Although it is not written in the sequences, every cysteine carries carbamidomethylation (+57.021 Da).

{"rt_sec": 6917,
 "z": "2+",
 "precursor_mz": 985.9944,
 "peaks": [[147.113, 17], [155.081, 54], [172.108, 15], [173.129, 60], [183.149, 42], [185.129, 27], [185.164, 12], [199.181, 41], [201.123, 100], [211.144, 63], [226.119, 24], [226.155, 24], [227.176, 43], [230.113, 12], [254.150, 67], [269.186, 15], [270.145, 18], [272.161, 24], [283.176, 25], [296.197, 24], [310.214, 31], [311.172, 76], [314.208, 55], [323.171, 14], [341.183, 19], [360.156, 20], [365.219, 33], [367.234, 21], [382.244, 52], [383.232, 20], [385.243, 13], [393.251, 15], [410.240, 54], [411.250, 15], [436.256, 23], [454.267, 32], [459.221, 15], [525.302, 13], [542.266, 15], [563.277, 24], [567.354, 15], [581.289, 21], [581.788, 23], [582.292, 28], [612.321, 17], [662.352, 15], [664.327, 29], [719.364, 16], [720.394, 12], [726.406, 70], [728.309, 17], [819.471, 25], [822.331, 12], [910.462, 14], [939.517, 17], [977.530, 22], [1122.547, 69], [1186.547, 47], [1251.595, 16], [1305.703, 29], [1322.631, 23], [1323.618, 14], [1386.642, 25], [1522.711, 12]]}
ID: SLLASLAEPDFVM[+15.9949]TDFAK - 0.90
Elemental formula: C89H139N19O29S; Theoretical neutral mass: 1969.9707 Da; Share of listed intensity explained: 40%; Cleavages seen: 7 of 17; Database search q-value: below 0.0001; Source protein: Ubiquitin-like modifier-activating enzyme 1 (UBA1, A0ABI7WAR7); Protein positions: 319-336; Taxon: Felis catus; Precursor neutral mass: 1969.974 Da; Residues whose order the peaks leave open: S1-L2, S5-E8, P9-M13, T14-D15, F16-A17
Identified fragments:
- y1, 147.11
- a2, 173.13
- b2, 201.12
- int. LAS-H2O, 254.15
- int. LAS, 272.16
- b3-H2O, 296.20
- b3, 314.21
- int. PDF, 360.16
- y3, 365.22
- b4-H2O, 367.23
- b4, 385.24
- b5-H2O, 454.27
- int. PDFV, 459.22
- y5-H2O, 563.28
- b6-H2O, 567.35
- y5, 581.29
- y6-CH4SO, 664.33
- y8-CH4SO, 910.46
- y10-CH4SO, 1122.55
- y10, 1186.55
- y11-CH4SO, 1251.60
- y12-CH4SO, 1322.63

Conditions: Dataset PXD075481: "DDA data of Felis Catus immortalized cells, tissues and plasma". In terms of species, the sample is from Felis catus. The sample: material: brain tissue; health: healthy. Enzyme used for proteolysis: trypsin. The peptide ions were fragmented by HCD; the mass spectrometer was Q Exactive HF.